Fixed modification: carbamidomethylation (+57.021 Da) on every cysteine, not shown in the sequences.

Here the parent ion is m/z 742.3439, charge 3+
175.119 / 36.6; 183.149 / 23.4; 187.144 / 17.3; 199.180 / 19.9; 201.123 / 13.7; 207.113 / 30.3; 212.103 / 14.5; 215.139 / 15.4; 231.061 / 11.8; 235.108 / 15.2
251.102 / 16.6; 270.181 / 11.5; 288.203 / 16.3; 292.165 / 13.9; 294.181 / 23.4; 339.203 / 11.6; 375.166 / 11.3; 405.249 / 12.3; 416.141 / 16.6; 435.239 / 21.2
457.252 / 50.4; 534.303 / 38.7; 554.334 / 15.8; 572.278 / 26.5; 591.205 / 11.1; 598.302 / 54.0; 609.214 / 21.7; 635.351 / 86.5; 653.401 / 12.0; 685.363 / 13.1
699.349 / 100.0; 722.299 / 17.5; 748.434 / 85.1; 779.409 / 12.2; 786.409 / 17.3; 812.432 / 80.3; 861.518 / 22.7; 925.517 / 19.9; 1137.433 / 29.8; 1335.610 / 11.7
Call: FSDGSDINADDYLLTYM[Oxidation]LR
Assignment confidence: 0.99
Mods: oxidation on M17; Theoretical neutral mass: 2223.9994 Da; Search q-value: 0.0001; Protein's organism: Roseburia intestinalis; Observed mass: 2224.010 Da
Fragment ions:
175.12,y(1)
187.14,internal LT-CO
207.11,a(2)
215.14,internal LT
231.06,internal DD
235.11,b(2)
288.20,y(2)
416.14,internal NADD
435.24,y(3)
534.30,y(4)-CH4SO
591.21,b(6)-H2O
598.30,y(4)
609.21,b(6)
635.35,y(5)-CH4SO
699.35,y(5)
722.30,b(7)
748.43,y(6)-CH4SO
812.43,y(6)
861.52,y(7)-CH4SO
925.52,y(7)
1137.43,b(11)

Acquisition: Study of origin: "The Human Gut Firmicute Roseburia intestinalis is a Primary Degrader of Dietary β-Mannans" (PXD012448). In terms of species, the sample is from Roseburia intestinalis L1-82. Experimental condition: strain: L1-82; genome: PRJNA30005; medium: YCFA with 0.5% glucose; time: mid-exponential phase. Proteins were proteolysed with trypsin. Measured on Q Exactive (HCD).